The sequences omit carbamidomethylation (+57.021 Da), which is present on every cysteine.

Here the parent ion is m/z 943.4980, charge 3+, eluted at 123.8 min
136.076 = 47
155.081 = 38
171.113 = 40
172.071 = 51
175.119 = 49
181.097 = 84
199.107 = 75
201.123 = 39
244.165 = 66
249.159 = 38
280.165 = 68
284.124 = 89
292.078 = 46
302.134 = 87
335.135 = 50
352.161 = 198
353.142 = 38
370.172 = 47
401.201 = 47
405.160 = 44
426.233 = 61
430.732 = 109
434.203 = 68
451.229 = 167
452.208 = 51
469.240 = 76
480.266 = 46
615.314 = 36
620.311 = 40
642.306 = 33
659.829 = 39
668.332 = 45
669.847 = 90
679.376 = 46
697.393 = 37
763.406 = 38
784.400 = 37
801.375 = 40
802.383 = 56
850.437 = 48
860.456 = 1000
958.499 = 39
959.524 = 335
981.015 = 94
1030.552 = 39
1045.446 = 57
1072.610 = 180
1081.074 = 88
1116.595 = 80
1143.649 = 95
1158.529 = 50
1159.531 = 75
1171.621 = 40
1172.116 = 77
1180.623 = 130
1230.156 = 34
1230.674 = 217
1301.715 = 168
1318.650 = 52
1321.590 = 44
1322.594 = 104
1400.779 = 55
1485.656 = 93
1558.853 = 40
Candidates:
1) GNPTVQATVSLSDGTVASAIVPSGASTGKR (near certain)
Mass error: +1.6 ppm
Explained intensity: 70%
Backbone bonds with an ion: 17 of 29
Measured neutral mass: 2827.472 Da
Explained peaks: y9 (860.46), y10 (959.52), y13 (1230.67), b4-H2O (352.16), y11 (1072.61), y14 (1301.72), b5-H2O (451.23), y25(2+) (1180.62), y9(2+) (430.73), y12 (1143.65), y21(2+) (981.02), y23(2+) (1081.07), internal PT-H2O (181.10), y24(2+) (1116.60), y25-NH3(2+) (1172.12), b5 (469.24), internal PT (199.11), internal PTVQ (426.23), y15 (1400.78), b2 (172.07), b5-NH3 (452.21), y1 (175.12), b9-H2O (850.44), b4 (370.17), y10(2+) (480.27), b7 (668.33), internal VA (171.11), y25-H2O(2+) (1171.62), y17 (1558.85), y22(2+) (1030.55), internal TV (201.12), b4-NH3 (353.14), y8 (763.41), y26(2+) (1230.16)

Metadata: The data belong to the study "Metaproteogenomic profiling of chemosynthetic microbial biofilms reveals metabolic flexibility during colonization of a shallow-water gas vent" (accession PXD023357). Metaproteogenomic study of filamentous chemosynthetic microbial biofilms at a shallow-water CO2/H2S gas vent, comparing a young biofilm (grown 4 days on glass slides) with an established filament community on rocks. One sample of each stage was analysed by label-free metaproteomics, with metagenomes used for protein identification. Recorded for this sample: organism: microbial mat metagenome (Epsilon- and Gammaproteobacteria); material: filamentous microbial biofilm; setting: shallow-water marine gas vent, about 3 m depth; extract: total protein, Laemmli buffer and urea, in-gel trypsin digest; method: label-free nanoLC-MS/MS, C18, Q Exactive HF, data-dependent acquisition. The protein sample was treated with trypsin for digestion.